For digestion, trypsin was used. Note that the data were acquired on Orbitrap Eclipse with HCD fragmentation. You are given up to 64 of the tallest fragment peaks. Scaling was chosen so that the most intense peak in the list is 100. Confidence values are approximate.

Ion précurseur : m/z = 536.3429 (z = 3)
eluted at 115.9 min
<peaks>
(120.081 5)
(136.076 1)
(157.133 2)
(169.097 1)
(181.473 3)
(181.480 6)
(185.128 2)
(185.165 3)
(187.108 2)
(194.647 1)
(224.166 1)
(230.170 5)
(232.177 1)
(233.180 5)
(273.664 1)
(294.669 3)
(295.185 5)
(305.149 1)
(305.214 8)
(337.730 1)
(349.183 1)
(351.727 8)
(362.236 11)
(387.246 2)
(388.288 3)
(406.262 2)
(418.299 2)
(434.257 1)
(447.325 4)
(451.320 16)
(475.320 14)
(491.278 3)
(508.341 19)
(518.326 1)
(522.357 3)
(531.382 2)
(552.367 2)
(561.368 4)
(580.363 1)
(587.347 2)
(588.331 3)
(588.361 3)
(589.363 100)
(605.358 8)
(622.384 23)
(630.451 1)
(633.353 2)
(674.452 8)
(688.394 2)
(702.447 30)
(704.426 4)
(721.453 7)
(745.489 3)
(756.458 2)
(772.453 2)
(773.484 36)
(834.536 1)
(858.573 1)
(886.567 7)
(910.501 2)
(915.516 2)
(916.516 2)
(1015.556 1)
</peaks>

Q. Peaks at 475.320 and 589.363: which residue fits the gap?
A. The match is asparagine (N): gap 114.043, residue mass 114.043.

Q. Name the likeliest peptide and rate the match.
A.
- [+304.2071]-GINIALVNGK[+304.2071], near certain

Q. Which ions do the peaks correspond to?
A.
ion	m/z
int(IA-CO)	157.133
int(IA)	185.128
tag ion	305.214
b1	362.236
a2	447.325
y1	451.320
b2	475.320
y2	508.341
a3	561.368
b3	589.363
y3-NH3	605.358
y3	622.384
a4	674.452
b4	702.447
y4-NH3	704.426
y4	721.453
a5	745.489
b5-NH3	756.458
b5	773.484
y5	834.536
a6	858.573
b6	886.567